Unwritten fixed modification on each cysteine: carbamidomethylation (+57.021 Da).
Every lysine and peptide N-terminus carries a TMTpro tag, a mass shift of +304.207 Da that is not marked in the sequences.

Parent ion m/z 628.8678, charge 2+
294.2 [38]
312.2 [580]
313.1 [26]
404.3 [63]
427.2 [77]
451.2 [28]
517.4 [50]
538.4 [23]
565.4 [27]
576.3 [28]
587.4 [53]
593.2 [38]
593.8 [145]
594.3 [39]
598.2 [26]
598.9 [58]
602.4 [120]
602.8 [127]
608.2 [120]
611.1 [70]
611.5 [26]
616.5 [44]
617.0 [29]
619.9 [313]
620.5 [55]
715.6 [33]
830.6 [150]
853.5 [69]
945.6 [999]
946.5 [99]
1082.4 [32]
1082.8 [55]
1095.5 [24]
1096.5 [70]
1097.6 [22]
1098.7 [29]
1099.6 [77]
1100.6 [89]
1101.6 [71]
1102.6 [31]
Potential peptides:
1. VLVVDDHR, 0.80
2. VVLVDDHR, 0.15
Measured neutral mass: 1255.721 Da
Fragment matches (best match): 312.2 = y2 | 427.2 = y3 | 853.5 = y7 | 404.3 = b1 | 517.4 = b2 | 616.5 = b3 | 715.6 = b4 | 830.6 = b5 | 945.6 = b6 | 1082.8 = b7 | 294.2 = y2-H2O | 619.9 = prec-H2O++ | 946.5 = b6 iso1

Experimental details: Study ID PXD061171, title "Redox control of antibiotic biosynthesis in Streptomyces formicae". The biological material was derived from Streptomyces formicae. Cleaved with trypsin. Note that the data were acquired on Orbitrap Eclipse with CID fragmentation. Fragment tolerance: 0.5 m/z.